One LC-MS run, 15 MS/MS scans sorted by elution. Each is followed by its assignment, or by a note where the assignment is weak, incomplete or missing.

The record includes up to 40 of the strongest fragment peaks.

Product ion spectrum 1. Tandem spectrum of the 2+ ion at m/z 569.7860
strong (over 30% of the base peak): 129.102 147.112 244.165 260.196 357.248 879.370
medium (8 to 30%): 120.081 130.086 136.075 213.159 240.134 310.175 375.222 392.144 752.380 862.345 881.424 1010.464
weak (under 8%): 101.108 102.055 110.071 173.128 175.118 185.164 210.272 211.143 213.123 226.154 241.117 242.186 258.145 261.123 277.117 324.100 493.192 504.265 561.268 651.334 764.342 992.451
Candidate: KEETFEDIK, high, 99%
Peak labels:
y1	147.112
y2	260.196
y3	375.222
y4	504.265
y5	651.334
y6	752.380
y7	881.424
y8	1010.464
b2	258.145
b6	764.342
b7	879.370
b8	992.451
y1-H2O	129.102
y1-NH3	130.086
y2-H2O	242.186
b2-H2O	240.134
b2-NH3	241.117
b7-NH3	862.345
a1	101.108
parent-NH3 2+	561.268
internal FE	277.117
internal FED	392.144
internal TFED	493.192
imm(E)	102.055
imm(F)	120.081

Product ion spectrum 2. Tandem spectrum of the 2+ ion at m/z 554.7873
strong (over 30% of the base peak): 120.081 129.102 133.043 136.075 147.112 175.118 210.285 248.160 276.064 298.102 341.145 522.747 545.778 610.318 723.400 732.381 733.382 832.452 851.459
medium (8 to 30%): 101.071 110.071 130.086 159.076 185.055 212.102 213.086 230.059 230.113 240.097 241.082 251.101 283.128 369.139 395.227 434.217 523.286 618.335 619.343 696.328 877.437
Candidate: QEGAISGAFTK, high, 99%
Peak labels:
y1	147.112
y2	248.160
y3	395.227
y5	523.286
y6	610.318
y7	723.400
y9	851.459
y1-H2O	129.102
y1-NH3	130.086
b2-H2O	240.097
b2-NH3	241.082
b3-NH3	298.102
b4-NH3	369.139
b8-H2O	696.328
a1	101.071
a2	230.113
parent-H2O 2+	545.778
imm(F)	120.081

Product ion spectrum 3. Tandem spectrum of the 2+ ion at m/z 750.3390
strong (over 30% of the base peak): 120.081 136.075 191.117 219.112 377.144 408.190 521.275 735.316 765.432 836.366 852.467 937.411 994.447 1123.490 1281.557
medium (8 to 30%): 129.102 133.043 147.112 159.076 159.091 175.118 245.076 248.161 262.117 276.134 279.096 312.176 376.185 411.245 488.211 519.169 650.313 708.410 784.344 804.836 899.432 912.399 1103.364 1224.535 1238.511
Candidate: AFGTEDQTEIC[Carbamidomethyl]TK, high, 99%
Peak labels:
y1	147.112
y2	248.161
y3	408.190
y4	521.275
y5	650.313
y6 2+	376.185
y8	994.447
y9	1123.490
y10	1224.535
y11	1281.557
b2	219.112
b3	276.134
y1-H2O	129.102
b5-H2O	488.211
a2	191.117
internal GT	159.076
internal ED	245.076
imm(F)	120.081
imm(C(cam))	133.043
Likely also present: FNDWTTGTQC[Carbamidomethyl]NR, 2+, precursor 750.32. Ions: y1 175.118, b2 262.117, b3 377.144, y6 735.316, y7 836.366, y8 937.411, y10 1238.511

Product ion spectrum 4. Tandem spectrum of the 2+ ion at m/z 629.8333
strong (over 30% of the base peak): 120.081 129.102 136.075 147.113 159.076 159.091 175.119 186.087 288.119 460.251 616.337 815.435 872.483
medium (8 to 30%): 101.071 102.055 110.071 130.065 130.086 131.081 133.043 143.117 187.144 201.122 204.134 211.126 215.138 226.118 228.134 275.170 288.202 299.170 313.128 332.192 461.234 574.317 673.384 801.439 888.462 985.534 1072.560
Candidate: WSGIAQGVGQQK, high, 99%
Peak labels:
y1	147.113
y2	275.170
y4	460.251
y6	616.337
y8	815.435
y10	985.534
y11	1072.560
y1-H2O	129.102
y1-NH3	130.086
b3-H2O	313.128
imm(Q)	101.071
imm(W)	159.091

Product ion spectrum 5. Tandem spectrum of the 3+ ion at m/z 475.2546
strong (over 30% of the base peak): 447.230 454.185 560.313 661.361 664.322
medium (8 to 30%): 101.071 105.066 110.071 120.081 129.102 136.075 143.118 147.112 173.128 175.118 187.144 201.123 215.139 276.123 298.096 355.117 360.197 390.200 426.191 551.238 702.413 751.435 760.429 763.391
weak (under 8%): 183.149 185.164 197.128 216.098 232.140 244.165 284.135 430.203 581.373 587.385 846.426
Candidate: C[Carbamidomethyl]HGVPLVTISQGR, high, 99%
Peak labels:
y1	175.118
y2	232.140
y3	360.197
y4	447.230
y5	560.313
y6	661.361
y7	760.429
b2	298.096
b3	355.117
b4	454.185
b5	551.238
b5 2+	276.123
b6	664.322
b7	763.391
y4-NH3	430.203
b8-H2O	846.426
a4	426.191
internal VT-CO	173.128
internal TI-CO	187.144
internal VP	197.128
internal VT	201.123
internal TI	215.139
internal SQ	216.098
imm(Q)	101.071
imm(H)	110.071

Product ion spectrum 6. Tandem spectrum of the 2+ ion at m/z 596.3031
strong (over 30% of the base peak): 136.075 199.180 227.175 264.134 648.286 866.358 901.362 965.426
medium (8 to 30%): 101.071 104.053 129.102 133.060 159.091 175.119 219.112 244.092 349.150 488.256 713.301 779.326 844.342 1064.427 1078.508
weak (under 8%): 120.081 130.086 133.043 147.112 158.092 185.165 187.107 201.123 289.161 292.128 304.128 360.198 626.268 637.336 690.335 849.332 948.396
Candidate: LLVSMC[Carbamidomethyl]QANR, high, 99%
Peak labels:
y1	175.119
y2	289.161
y3	360.198
y4	488.256
y5	648.286
y6	779.326
y7	866.358
y8	965.426
y9	1078.508
b2	227.175
y1-NH3	158.092
y7-NH3	849.332
y8-NH3	948.396
a2	199.180
internal VS	187.107
imm(Q)	101.071
imm(M)	104.053
imm(C(cam))	133.043

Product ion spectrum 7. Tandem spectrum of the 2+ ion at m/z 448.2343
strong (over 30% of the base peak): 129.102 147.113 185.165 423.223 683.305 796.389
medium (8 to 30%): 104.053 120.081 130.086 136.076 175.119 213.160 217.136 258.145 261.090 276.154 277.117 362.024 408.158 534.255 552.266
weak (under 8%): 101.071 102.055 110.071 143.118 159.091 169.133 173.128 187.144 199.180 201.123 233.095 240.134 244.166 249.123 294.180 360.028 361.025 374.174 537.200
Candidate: VLMEFEK, high, 99%
Peak labels:
y1	147.113
y2	276.154
y3	423.223
y4	552.266
y5	683.305
y6	796.389
b2	213.160
y1-H2O	129.102
y1-NH3	130.086
y2-H2O	258.145
y4-H2O	534.255
a2	185.165
internal ME-CO	233.095
internal EF-CO	249.123
internal ME	261.090
internal EF	277.117
internal LME	374.174
internal MEF	408.158
internal MEFE	537.200
imm(E)	102.055
imm(M)	104.053
imm(F)	120.081

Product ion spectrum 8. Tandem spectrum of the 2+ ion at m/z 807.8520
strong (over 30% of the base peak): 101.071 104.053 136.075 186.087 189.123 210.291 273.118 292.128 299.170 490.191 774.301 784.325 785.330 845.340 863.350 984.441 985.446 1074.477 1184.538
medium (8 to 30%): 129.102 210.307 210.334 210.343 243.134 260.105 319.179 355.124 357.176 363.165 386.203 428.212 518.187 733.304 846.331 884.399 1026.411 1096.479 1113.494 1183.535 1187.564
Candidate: EEGGYQQAYQSGQLG, low, 60%
Peak labels:
y2	189.123
b8	863.350
b9	1026.411
y3-H2O	299.170
y4-NH3	357.176
b4-H2O	355.124
b5-H2O	518.187
b7-H2O	774.301
b8-H2O	845.340
b8-NH3	846.331
internal QSG	273.118
internal QAY	363.165
internal SGQL	386.203
imm(Q)	101.071
imm(Y)	136.075

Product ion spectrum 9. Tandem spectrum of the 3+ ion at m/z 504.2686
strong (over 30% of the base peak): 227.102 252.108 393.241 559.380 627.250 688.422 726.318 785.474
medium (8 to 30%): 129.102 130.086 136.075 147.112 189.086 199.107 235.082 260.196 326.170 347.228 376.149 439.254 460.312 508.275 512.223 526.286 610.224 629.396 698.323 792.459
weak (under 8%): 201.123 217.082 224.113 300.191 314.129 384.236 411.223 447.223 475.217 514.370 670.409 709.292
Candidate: NHPYDVPEVISLK, high, 99%
Peak labels:
y1	147.112
y2	260.196
y3	347.228
y4	460.312
y5	559.380
y6	688.422
y7	785.474
y7 2+	393.241
b2	252.108
b4	512.223
b5	627.250
b5 2+	314.129
b6	726.318
y1-H2O	129.102
y1-NH3	130.086
y6-H2O	670.409
y7-H2O 2+	384.236
b2-NH3	235.082
b5-NH3	610.224
b6-NH3	709.292
a2	224.113
a6	698.323
internal PE-CO	199.107
internal IS	201.123
internal PE	227.102
internal VIS	300.191
internal VPE	326.170
internal PYD	376.149
internal PEVI	439.254
internal PYDV	475.217
internal PEVIS	526.286
imm(Y)	136.075

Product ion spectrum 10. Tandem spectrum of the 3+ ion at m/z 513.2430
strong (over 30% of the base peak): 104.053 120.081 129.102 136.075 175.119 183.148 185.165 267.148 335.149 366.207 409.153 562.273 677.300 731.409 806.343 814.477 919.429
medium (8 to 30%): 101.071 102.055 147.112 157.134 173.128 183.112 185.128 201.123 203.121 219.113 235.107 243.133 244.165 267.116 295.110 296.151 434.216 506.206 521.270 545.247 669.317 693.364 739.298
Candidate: MYNPILEDQVC[Carbamidomethyl]R, high, 99%
Peak labels:
y1	175.119
y2	335.149
y3	434.216
y4	562.273
y5	677.300
y6	806.343
y7	919.429
b2	295.110
b3	409.153
b4	506.206
y4-NH3	545.247
a2	267.116
imm(Q)	101.071
imm(E)	102.055
imm(M)	104.053
imm(Y)	136.075

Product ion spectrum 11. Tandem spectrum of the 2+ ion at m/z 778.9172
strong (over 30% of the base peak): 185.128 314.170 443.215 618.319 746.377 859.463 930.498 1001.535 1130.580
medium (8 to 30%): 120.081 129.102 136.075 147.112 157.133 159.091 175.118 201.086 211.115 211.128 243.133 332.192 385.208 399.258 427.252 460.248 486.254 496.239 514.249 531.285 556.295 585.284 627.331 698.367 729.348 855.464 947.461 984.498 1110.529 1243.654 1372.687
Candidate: IAELEAALQSAQNAK, high, 99%
Peak labels:
y1	147.112
y3	332.192
y4	460.248
y5	531.285
y6	618.319
y7	746.377
y8	859.463
y9	930.498
y10	1001.535
y11	1130.580
y12	1243.654
y13	1372.687
b2	185.128
b3	314.170
b4	427.252
b5	556.295
b6	627.331
b7	698.367
y1-H2O	129.102
y7-NH3	729.348
y10-NH3	984.498
a2	157.133
a4	399.258
internal AE	201.086
internal EL	243.133
internal LEAA	385.208
internal AELE	443.215

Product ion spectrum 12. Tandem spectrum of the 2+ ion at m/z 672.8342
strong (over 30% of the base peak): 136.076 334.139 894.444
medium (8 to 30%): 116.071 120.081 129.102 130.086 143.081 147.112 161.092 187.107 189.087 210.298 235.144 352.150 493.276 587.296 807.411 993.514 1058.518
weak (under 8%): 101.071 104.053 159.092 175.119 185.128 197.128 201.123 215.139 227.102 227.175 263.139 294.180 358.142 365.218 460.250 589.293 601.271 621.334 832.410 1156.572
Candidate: STYVSWQQAFK, high, 99%
Peak labels:
y1	147.112
y2	294.180
y3	365.218
y4	493.276
y5	621.334
y6	807.411
y7	894.444
y8	993.514
y9	1156.572
b2	189.087
b3	352.150
y1-H2O	129.102
y1-NH3	130.086
b3-H2O	334.139
a2	161.092
internal VS	187.107
internal YV-CO	235.144
internal YV	263.139
imm(Q)	101.071
imm(F)	120.081
imm(Y)	136.076
imm(W)	159.092

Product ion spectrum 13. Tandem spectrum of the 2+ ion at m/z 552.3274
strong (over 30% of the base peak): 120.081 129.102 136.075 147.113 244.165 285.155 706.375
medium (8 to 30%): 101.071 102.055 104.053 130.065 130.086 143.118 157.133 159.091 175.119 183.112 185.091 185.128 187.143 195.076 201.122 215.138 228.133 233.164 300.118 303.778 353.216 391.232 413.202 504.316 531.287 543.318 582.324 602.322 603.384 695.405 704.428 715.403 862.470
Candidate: QTGLTVLFPK, high, 99%
Peak labels:
y1	147.113
y2	244.165
y3	391.232
y4	504.316
y5	603.384
y6	704.428
y1-H2O	129.102
y1-NH3	130.086
b6-H2O	582.324
b7-H2O	695.405
a1	101.071
parent-H2O 2+	543.318
internal TV-H2O	183.112
internal LT-CO	187.143
internal TV	201.122
internal LT	215.138
imm(F)	120.081

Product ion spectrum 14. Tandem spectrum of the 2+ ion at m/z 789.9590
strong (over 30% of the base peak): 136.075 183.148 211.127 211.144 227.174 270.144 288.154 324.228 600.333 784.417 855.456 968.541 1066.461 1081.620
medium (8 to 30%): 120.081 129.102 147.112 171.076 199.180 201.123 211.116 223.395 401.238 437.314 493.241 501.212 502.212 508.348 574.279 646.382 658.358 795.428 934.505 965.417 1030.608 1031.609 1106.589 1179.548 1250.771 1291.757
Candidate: TSVPIILAPSPELNK, high, 99%
Peak labels:
y1	147.112
y5	600.333
y7	784.417
y8	855.456
y9	968.541
y10	1081.620
y12	1291.757
y12 2+	646.382
b3	288.154
y1-H2O	129.102
b2-H2O	171.076
b3-H2O	270.144
internal PI-CO	183.148
internal II-CO	199.180
internal PI	211.144
internal II	227.174
internal PII	324.228
internal PIIL	437.314
internal PIILA	508.348

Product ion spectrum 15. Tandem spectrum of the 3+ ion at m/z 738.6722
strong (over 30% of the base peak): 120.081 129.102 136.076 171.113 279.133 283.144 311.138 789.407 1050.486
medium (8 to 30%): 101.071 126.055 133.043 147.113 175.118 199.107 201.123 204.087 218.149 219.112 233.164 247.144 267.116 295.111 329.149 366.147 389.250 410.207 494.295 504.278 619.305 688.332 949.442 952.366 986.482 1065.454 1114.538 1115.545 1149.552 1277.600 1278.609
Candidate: YMAVDEENLVTC[Carbamidomethyl]GLDDTIR, high, 99%
Peak labels:
y1	175.118
y3	389.250
y4	504.278
y5	619.305
y7	789.407
y8	949.442
y9	1050.486
y10	1149.552
b2	295.111
b3	366.147
b8	952.366
b9	1065.454
a2	267.116
internal AV	171.113
internal VT	201.123
imm(C(cam))	133.043
imm(Y)	136.076
Likely also present: TPYQEFTDYLAK, 2+, precursor 738.36. Ions: y1 147.113, b2 199.107, y2 218.149, y4 494.295, y8 986.482, y9 1114.538, y10 1277.600

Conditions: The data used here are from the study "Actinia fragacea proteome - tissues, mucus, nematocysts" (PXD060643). The sample is from Actinia fragacea. Sample details: material: nematocysts; extract: SDT buffer protein extract, trypsin digest. The digest was prepared with trypsin. Instrument: Q Exactive HF.